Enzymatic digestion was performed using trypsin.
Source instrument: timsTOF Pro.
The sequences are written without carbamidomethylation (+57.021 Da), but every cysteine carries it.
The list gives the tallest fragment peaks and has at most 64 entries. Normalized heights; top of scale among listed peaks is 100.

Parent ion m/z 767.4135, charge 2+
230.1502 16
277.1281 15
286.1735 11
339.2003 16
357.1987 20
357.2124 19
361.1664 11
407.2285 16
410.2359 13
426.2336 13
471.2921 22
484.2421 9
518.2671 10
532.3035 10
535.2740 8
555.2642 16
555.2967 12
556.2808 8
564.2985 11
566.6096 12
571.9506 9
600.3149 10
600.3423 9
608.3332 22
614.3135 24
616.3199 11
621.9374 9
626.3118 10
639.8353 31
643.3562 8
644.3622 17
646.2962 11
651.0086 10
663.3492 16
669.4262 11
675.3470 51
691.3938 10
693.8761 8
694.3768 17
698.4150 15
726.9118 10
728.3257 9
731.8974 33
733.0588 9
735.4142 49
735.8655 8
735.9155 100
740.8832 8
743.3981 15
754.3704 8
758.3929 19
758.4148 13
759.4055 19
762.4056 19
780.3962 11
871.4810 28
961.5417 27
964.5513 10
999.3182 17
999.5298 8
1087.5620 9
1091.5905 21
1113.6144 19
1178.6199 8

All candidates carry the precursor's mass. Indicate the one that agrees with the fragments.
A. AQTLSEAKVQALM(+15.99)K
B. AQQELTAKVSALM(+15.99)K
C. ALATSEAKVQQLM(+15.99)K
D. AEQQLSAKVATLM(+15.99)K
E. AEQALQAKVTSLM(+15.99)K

Option C.

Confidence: 99%
Peaks accounted for: 407.2285 y3 +LM(+15.99)K | 663.3492 y5 +QQ | 762.4056 y6 +V | 961.5417 y8 +AK | 639.8353 y11^2 +TSE | 675.3470 y12^2 +A | 731.8974 y13^2 +L | 357.2124 b4 | 871.4810 b9 | 999.5298 b10 +Q | 564.2985 b11^2 +Q | 694.3768 b13^2 +LM(+15.99) | 230.1502 y2-CH4SO | 471.2921 y4-CH4SO | 518.2671 y4-NH3 | 698.4150 y6-CH4SO | 1113.6144 y10-CH4SO | 643.3562 y12-CH4SO^2 | 339.2003 b4-H2O | 426.2336 b5-H2O | 555.2642 b6-H2O | 626.3118 b7-H2O | 555.2967 b11-H2O^2 | 735.4142 precursor-CH4SO^2 | 758.4148 precursor-H2O^2 | 286.1735 int. LAT